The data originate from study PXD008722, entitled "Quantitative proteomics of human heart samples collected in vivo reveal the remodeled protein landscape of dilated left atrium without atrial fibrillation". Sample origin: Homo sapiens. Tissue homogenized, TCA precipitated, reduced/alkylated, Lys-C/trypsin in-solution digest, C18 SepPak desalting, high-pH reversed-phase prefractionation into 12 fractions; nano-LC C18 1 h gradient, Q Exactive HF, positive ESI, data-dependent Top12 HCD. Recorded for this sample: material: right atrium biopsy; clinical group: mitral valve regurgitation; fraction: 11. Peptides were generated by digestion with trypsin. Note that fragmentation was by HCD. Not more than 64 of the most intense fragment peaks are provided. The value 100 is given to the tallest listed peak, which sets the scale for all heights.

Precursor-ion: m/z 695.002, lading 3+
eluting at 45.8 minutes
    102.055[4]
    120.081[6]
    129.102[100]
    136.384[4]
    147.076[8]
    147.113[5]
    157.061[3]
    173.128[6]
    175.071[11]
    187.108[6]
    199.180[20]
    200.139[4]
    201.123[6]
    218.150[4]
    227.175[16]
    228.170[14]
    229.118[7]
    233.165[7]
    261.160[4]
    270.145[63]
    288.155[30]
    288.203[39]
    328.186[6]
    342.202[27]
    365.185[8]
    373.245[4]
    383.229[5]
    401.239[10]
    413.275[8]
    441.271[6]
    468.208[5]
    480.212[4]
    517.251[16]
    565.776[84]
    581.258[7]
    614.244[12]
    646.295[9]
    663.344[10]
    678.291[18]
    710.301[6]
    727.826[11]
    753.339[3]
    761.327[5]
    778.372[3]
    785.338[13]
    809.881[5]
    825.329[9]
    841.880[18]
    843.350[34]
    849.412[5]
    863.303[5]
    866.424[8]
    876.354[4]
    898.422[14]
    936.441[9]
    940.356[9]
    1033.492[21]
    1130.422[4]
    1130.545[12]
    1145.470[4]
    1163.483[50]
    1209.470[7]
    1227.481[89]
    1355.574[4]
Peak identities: 102.06: imm E, 129.10: y1-H2O+, 147.08: a2+, 147.11: y1+, 157.06: b2-H2O+, 175.07: b2+, 200.14: y2-H2O+, 201.12: y2-NH3+, 218.15: y2+, 270.15: b3-H2O+, 288.16: b3+, 328.19: internal LDV, 342.20: internal LLD, 365.19: y3+, 373.25: a4+, 383.23: b4-H2O+, 401.24: b4+, 441.27: internal LLDV, 480.21: y4+, 581.26: y5+, 614.24: y10++, 646.30: y11-CH4SO++, 678.29: y11++, 710.30: y6+, 727.83: y12++, 753.34: y13-CH4SO++, 761.33: y7-CH4SO+, 785.34: y13++, 809.88: y14-CH4SO++, 825.33: y7+, 841.88: y14++, 866.42: y15-CH4SO++, 876.35: y8-CH4SO+, 898.42: y15++, 940.36: y8+, 1130.42: y9+, 1163.48: y10-CH4SO+, 1209.47: y10-H2O+, 1227.48: y10+, 1355.57: y11+
Potential peptides:
1. SSILLDVKPW[Trp->Kynurenin]DDETDM[Oxidation]AK: strong
Mods: oxidation to kynurenine on W10 and oxidation on M16 | Monoisotopic mass: 2081.9827 Da | Backbone bonds with an ion: 16 of 17 | Source protein: Elongation factor 1-beta (EEF1B2, P24534) | Position in protein: 140-157 | Residues the ladder does not order: none